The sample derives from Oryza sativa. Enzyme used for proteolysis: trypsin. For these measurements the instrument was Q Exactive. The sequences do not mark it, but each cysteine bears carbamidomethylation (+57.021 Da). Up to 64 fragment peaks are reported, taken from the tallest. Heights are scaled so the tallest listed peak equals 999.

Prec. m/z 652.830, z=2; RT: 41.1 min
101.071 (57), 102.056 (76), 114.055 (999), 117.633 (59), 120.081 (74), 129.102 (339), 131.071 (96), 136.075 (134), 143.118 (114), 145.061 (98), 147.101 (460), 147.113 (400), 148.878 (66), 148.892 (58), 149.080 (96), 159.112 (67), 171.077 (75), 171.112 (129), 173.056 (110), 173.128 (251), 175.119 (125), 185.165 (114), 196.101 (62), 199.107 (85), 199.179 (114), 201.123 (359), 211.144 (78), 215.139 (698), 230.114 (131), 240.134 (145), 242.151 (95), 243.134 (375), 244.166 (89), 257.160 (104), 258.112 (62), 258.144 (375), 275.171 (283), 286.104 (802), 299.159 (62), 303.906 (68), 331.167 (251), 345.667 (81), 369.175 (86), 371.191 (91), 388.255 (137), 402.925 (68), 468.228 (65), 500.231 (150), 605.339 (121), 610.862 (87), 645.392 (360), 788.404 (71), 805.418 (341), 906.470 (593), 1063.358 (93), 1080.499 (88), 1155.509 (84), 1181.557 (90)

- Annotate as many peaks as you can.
  147.11 is y1, 275.17 is y2, 388.26 is y3, 645.39 is y6, 805.42 is y7, 906.47 is y8, 114.06 is b1, 171.08 is b2, 286.10 is b3, 500.23 is b5, 129.10 is y1-H2O, 257.16 is y2-H2O, 258.14 is y2-NH3, 788.40 is y7-NH3, 258.11 is a3, 145.06 is internal-GS, 173.06 is internal-GD, 173.13 is internal-SL-CO, 201.12 is internal-SL, 215.14 is internal-IT, 242.15 is internal-LQ, 101.07 is imm(Q)

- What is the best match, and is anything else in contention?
    [Acetyl]-AGDITCGSLLQK (very strong, 99%)

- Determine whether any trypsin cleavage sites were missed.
  No missed sites.

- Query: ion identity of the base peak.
  The annotation at m/z 114.055 is b1, which stands for the first residue (A), charge 1+.

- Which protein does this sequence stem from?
  Os06g0308300 protein (Os06g0308300, Q5Z4M1), residues 2 to 13 (not unique: other genes encoding it, 2).

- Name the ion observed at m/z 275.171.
  Peak m/z 275.171 -> y2: the last 2 residues (QK), charge 1+.